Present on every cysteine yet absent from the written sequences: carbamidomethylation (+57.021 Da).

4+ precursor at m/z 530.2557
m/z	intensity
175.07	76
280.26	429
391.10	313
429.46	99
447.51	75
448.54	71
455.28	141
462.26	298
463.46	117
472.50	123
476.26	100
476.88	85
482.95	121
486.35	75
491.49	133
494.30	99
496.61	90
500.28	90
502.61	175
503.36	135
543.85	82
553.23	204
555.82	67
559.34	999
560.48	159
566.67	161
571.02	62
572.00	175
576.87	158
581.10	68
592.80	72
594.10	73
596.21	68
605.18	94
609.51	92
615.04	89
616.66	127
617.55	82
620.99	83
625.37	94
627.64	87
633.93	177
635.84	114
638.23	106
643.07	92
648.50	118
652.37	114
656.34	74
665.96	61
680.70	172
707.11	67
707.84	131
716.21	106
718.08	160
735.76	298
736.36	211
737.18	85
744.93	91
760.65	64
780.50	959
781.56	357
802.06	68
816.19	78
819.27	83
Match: [Formyl]-SCEYKGRPPKAGAEPASER (confidence 0.75); alternatively S[Formyl]CEYKGRPPKAGAEPASER (confidence 0.05)
The site of the modification is ambiguous.
Observed mass: 2116.994 Da
Fragment matches for the leading candidate: 175.07 -> y1, 280.26 -> y5^2, 391.10 -> y3, 455.28 -> b7^2, 462.26 -> y4, 463.46 -> y4 M+1, 559.34 -> y5, 560.48 -> y5 M+1, 616.66 -> b10^2, 680.70 -> b12^2, 716.21 -> b13^2, 780.50 -> b14^2

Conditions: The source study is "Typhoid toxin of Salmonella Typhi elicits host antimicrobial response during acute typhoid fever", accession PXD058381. The sample was taken from Homo sapiens. Recorded for this sample: material: blood plasma, immunodepleted of 14 abundant proteins. Digestion protease: trypsin. MS2 spectra: CID, acquired on LTQ Orbitrap Elite. Expect fragment mass errors of up to 0.5 m/z.